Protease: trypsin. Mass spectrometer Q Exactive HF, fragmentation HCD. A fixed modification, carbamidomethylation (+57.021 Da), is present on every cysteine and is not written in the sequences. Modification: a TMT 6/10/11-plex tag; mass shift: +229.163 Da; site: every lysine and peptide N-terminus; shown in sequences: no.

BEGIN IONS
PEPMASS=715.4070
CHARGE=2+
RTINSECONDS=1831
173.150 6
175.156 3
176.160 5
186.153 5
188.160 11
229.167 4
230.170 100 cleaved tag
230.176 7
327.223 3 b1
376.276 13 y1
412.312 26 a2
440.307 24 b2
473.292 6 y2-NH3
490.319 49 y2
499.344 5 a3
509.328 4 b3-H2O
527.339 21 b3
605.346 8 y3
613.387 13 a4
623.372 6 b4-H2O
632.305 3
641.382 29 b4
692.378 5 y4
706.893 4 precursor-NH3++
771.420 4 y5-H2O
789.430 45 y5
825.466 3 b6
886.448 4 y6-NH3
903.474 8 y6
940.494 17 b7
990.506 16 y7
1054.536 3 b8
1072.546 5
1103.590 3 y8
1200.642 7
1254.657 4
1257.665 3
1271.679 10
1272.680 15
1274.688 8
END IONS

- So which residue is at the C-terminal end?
  It is lysine (K).

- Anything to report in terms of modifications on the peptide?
  No, nothing to report.

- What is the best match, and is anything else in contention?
  - PISNPSDNK, secure

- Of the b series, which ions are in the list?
  b1, b2, b3, b4, b6, b7 and b8.

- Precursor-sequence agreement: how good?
  The error is +1.1 ppm, given a calculated m/z of 715.4062.

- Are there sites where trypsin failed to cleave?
  It has none.